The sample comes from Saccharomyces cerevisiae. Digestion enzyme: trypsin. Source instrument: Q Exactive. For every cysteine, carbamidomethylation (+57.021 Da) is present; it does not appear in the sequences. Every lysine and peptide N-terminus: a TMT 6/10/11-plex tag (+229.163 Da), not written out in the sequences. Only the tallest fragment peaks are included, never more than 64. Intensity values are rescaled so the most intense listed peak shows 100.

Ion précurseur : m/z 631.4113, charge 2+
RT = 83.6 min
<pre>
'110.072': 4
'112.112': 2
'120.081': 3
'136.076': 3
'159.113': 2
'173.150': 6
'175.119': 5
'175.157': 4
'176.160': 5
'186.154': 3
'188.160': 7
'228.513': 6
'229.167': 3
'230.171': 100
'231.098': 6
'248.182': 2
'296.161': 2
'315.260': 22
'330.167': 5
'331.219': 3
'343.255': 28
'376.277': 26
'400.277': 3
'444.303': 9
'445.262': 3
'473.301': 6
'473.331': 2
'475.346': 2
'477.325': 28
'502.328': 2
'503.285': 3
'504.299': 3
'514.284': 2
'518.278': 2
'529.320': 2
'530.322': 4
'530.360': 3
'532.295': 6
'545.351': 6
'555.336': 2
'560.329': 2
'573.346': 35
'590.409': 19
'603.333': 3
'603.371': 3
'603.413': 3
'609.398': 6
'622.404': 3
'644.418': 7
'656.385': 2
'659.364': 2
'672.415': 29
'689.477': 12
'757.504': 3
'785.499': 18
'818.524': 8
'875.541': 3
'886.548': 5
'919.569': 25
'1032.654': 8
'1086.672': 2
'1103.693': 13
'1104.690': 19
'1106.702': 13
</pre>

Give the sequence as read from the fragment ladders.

Precursor neutral mass is 1260.808 Da (m/z 631.4113, charge state 2+).

We read the y series from the C-terminus, starting from water plus a proton (19.018):
y1 376.277: +357.259 = K(+229.16)
y2 477.325: +101.048 = T
y3 590.409: +113.084 = L/I
y4 689.477: +99.068 = V
y5 818.524: +129.047 = E
y6 919.569: +101.045 = T
How far from the last y ion to MH+? 342.25 = L/I with the terminal +229.16

b ions, from the N-terminus, starting at a proton (1.007):
b1 343.255: +342.248 = L/I with the terminal +229.16
b2 444.303: +101.048 = T
b3 573.346: +129.043 = E
b4 672.415: +99.069 = V
b5 785.499: +113.084 = L/I
b6 886.548: +101.049 = T
The last b ion falls 357.26 short of MH+ minus water, which corresponds to K(+229.16)

The assignment is ITEVITK, and calculation gives its mass as 1260.806 Da. These steps cannot tell L from I.

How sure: confident
Interpreted peaks: whole tag at 230.171, internal TE at 231.098, a1 at 315.260, internal TEV at 330.167, b1 at 343.255, y1 at 376.277, b2 at 444.303, y2 at 477.325, a3 at 545.351, b3-H2O at 555.336, b3 at 573.346, y3 at 590.409, precursor-H2O^2+ at 622.404, a4 at 644.418, b4 at 672.415, y4 at 689.477, a5 at 757.504, b5 at 785.499, y5 at 818.524, b6 at 886.548, y6 at 919.569